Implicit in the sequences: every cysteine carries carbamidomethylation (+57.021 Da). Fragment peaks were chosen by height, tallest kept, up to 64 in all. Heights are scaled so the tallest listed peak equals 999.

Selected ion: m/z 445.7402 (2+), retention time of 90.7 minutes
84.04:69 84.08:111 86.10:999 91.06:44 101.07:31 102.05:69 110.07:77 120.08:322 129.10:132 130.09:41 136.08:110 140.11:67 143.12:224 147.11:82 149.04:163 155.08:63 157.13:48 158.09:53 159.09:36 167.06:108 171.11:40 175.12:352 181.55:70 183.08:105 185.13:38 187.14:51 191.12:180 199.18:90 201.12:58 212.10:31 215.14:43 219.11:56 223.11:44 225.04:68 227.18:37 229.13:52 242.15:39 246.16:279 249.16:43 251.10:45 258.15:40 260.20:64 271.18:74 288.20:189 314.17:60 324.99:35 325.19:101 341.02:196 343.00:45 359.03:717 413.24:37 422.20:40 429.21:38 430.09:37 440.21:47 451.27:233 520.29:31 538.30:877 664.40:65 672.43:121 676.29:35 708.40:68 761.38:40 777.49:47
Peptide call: [-17.0265]-QAGLSYIR - 0.99
Formula: C40H63N11O12
Theoretical neutral mass: 889.4658 Da
Precursor error: +0.1 ppm
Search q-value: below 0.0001
Measured neutral mass: 889.466 Da
Residues whose order the peaks leave open: Q1-A2, G3-L4
Explained peaks:
84.04 69 a1
84.08 111 unassigned
86.10 999 imm(L/I)
91.06 44 unassigned
101.07 31 imm(Q)
102.05 69 unassigned
110.07 77 unassigned
120.08 322 unassigned
129.10 132 unassigned
130.09 41 unassigned
136.08 110 imm(Y)
140.11 67 unassigned
143.12 224 internal GL-CO
147.11 82 unassigned
149.04 163 unassigned
155.08 63 a2
157.13 48 unassigned
158.09 53 y1-NH3
159.09 36 unassigned
167.06 108 unassigned
171.11 40 internal GL
175.12 352 y1
181.55 70 unassigned
183.08 105 b2
185.13 38 unassigned
187.14 51 unassigned
191.12 180 unassigned
199.18 90 unassigned
201.12 58 internal LS
212.10 31 a3
215.14 43 unassigned
219.11 56 unassigned
223.11 44 internal SY-CO
225.04 68 unassigned
227.18 37 unassigned
229.13 52 unassigned
242.15 39 internal AGL
246.16 279 unassigned
249.16 43 unassigned
251.10 45 internal SY
258.15 40 internal GLS
260.20 64 unassigned
271.18 74 y2-NH3
288.20 189 y2
314.17 60 unassigned
324.99 35 unassigned
325.19 101 unassigned
341.02 196 unassigned
343.00 45 unassigned
359.03 717 unassigned
413.24 37 unassigned
422.20 40 b5-H2O
429.21 38 unassigned
430.09 37 unassigned
440.21 47 b5
451.27 233 y3
520.29 31 y4-H2O
538.30 877 y4
664.40 65 unassigned
672.43 121 unassigned
676.29 35 unassigned
708.40 68 y6
761.38 40 unassigned
777.49 47 unassigned

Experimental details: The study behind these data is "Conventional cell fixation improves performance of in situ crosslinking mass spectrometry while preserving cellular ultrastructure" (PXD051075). The study's record names Escherichia coli and Homo sapiens. The sample: strain: A549; material: cells; treatment: 4% formaldehyde fixation; dose: 1 mM labeling reagent; time: 30 min labeling; medium: Ham's F-12K with 10% FBS. Proteolysis: trypsin. The fragmentation method was HCD, and the measurements were made on Orbitrap Eclipse.